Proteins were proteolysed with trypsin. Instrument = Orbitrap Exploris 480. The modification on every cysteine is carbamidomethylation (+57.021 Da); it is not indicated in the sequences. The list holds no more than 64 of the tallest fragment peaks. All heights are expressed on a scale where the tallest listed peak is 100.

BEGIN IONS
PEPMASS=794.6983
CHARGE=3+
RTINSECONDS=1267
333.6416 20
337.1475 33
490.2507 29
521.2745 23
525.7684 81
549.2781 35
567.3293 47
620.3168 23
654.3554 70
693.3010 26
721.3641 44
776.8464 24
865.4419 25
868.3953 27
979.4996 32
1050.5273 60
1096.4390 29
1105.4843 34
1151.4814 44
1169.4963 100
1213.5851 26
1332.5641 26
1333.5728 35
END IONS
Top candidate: RPDVVSPGGNAYGEDM[+15.9949]TATCLR
How sure: high
PTMs: oxidation on M16
Formula: C97H156N30O36S2
Bonds covered: 10 of 21
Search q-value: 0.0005
Residues whose order the peaks leave open: R1-V5, P7-G9, G13-D15, T19-R22
What each peak is: [(490.2507, "b10++"), (525.7684, "b11++"), (549.2781, "y4"), (567.3293, "b5"), (620.3168, "y5"), (654.3554, "b6"), (693.3010, "y12-H2O++"), (721.3641, "y6"), (865.4419, "b9"), (868.3953, "y7"), (979.4996, "b10"), (1050.5273, "b11"), (1105.4843, "y10-CH4SO"), (1151.4814, "y10-H2O"), (1169.4963, "y10"), (1213.5851, "b12"), (1332.5641, "y11"), (1333.5728, "y11 isotope")]